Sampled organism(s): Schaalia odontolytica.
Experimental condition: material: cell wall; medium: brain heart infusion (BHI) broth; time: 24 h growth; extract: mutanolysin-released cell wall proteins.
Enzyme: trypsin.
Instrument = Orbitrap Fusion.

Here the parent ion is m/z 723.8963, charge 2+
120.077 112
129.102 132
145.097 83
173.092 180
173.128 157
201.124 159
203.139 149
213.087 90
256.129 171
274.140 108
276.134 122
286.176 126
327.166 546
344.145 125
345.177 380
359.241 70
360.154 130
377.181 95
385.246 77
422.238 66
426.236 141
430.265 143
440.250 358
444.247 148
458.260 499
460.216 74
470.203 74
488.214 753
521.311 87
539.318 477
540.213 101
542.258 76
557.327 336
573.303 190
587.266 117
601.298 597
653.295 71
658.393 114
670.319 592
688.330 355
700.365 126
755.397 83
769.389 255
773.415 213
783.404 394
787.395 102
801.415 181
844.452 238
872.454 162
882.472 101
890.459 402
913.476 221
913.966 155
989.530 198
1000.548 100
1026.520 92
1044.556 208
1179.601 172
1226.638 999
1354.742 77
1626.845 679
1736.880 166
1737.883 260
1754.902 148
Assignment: TATAIVPDFQLSLA
Assignment confidence: high, 99%
Molecular formula: C66H107N15O21 | Mass error: +1.0 ppm | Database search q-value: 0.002 | Organism: Schaalia odontolytica | Measured neutral mass: 1445.778 Da | Cleavage: one end was not made by the enzyme
Assigned peaks: 203.139 y2 | 890.459 y8 | 989.530 y9 | 173.092 b2 | 274.140 b3 | 345.177 b4 | 458.260 b5 | 557.327 b6 | 385.246 y4-H2O | 872.454 y8-H2O | 256.129 b3-H2O | 327.166 b4-H2O | 440.250 b5-H2O | 539.318 b6-H2O | 1026.520 b10-H2O | 1226.638 b12-H2O | 145.097 a2 | 430.265 a5 | 286.176 internal TAI | 360.154 internal PDF | 488.214 internal PDFQ | 601.298 internal PDFQL | 688.330 internal PDFQLS